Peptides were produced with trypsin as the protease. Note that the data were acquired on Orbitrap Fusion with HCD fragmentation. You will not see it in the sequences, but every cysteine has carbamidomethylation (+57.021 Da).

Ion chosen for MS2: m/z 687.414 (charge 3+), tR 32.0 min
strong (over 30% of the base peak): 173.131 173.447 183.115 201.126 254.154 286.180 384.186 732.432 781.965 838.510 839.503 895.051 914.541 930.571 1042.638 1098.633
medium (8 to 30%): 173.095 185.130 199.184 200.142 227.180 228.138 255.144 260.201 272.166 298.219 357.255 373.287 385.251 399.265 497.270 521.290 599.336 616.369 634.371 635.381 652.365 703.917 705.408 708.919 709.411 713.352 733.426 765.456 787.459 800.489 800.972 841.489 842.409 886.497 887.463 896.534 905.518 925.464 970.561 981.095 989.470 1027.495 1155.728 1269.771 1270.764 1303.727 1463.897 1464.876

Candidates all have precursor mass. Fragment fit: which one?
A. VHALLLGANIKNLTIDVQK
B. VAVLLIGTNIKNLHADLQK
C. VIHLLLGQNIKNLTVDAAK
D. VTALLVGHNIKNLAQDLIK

D, that is, VTALLVGHNIKNLAQDLIK.

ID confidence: 99%
Fragment matches: 173.10: int. TA | 173.13: a2 | 183.12: b2-H2O | 185.13: int. AL | 199.18: int. LL-CO | 200.14: int. NI-CO | 201.13: b2 | 227.18: int. LL | 228.14: int. NI | 254.15: b3-H2O | 260.20: y2 | 272.17: b3 | 286.18: int. TAL | 298.22: int. ALL | 357.26: a4 | 373.29: y3 | 385.25: b4 | 399.27: int. TALL | 616.37: y5 | 635.38: y11++ | 703.92: y12++ | 732.43: y13++ | 781.97: y14++ | 800.49: y7 | 838.51: y15++ | 895.05: y16++ | 896.53: y8-H2O | 914.54: y8 | 930.57: y17++ | 981.10: y18++ | 1042.64: y9 | 1155.73: y10 | 1269.77: y11 | 1270.76: y11 isotope